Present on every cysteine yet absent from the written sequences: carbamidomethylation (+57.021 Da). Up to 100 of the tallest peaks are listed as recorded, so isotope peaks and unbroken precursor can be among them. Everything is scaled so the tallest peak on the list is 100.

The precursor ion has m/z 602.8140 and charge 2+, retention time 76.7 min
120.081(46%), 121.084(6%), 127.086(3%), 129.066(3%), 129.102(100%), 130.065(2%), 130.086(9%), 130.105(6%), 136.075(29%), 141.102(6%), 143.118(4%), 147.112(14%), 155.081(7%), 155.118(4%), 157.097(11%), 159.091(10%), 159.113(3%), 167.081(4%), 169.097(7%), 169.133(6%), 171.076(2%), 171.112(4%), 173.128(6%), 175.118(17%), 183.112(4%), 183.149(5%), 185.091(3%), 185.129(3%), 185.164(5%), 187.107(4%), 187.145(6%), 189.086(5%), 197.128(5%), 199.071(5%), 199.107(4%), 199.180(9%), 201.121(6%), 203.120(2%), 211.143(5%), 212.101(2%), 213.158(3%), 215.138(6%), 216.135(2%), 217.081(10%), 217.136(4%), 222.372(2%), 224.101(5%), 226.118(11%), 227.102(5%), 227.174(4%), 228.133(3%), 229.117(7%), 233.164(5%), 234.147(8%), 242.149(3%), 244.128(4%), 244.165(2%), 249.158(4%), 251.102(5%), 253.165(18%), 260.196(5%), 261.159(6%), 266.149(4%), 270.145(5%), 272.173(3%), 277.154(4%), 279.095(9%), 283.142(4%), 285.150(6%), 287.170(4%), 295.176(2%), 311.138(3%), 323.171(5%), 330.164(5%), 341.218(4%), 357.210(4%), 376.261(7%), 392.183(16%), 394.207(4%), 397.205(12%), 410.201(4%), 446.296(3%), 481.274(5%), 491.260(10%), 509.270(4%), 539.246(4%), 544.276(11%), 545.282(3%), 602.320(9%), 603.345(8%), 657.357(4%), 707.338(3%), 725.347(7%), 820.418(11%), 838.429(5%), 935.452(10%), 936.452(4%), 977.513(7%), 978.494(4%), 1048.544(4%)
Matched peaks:
y1 +K: 147.112
y2 +S: 234.147
y3 +Y: 397.205
y4 +F: 544.276
y5 +I: 657.357
y6 +Y: 820.418
y7 +D: 935.452
y8 +I: 1048.544
b2 +GV: 157.097
y1-NH3: 130.086
y2-H2O: 216.135
a2: 129.102
internal IDY: 392.183
internal DYIF: 539.246
imm. F: 120.081
imm. Y: 136.075
imm. F isotope: 121.084
a2 isotope: 130.105
y4 isotope: 545.282
y7 isotope: 936.452
Possible peptides: {"GVIDYIFYSK": "99%"}
PTMs: none
Molecular formula: C59H85N11O16
Calculated monoisotopic mass: 1203.6176 Da
Error: -3.4 ppm
Protein: CCR4-NOT transcription complex subunit 6-like (Cnot6l, Q8VEG6)
Location: 486-495
Taxon: Mus musculus
Neutral mass: 1203.613 Da
Order taken from the database: G1-V2

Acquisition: Sample species: Mus musculus. Conditions of this sample: material: male germ cells; fraction: fraction 5. The protein sample was treated with trypsin for digestion. Setup: Q Exactive HF, HCD.